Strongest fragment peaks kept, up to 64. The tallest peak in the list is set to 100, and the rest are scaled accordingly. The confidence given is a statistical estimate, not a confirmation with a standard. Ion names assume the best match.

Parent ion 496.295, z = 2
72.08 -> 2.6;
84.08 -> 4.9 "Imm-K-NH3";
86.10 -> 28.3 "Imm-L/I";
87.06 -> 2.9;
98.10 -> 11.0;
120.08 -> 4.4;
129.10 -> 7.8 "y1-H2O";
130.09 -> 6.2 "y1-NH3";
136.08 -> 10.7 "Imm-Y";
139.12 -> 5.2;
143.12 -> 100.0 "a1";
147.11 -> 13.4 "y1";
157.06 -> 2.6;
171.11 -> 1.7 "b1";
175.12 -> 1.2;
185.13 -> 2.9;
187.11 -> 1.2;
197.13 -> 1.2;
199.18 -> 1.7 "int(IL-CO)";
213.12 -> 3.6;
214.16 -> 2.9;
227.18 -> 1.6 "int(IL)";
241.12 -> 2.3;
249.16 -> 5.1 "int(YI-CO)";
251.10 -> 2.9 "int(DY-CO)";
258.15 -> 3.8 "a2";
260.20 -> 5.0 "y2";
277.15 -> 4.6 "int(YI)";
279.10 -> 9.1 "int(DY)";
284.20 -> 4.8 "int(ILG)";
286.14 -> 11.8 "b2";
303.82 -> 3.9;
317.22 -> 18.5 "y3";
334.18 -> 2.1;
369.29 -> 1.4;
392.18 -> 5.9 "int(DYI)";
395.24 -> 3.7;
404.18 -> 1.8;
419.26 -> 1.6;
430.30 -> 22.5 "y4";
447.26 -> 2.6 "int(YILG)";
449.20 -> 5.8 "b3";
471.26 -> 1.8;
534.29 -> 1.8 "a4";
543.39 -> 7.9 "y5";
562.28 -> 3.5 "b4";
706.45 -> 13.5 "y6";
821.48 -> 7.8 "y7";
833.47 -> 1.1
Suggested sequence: [Carbamidomethyl]-LDYILGLK [high, 90%]
Modified residues: carbamidomethylation on the N-terminus | Chemical formula: C47H78N10O13 | Monoisotopic mass: 990.5750 Da | Bonds covered: 7 of 7 | Source protein: Small ribosomal subunit protein uS4 (Rps9, Q6ZWN5) | Location: 94-101 | Protein's organism: Mus musculus | Measured neutral mass: 990.575 Da | Order not fixed by the main ion series: none

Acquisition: Taxonomy: Mus musculus. Sample details: strain: C57BL/6; material: knee joint cartilage; health: osteoarthritis (anterior cruciate ligament transection). Digestion was done with trypsin. Instrument = Q Exactive HF.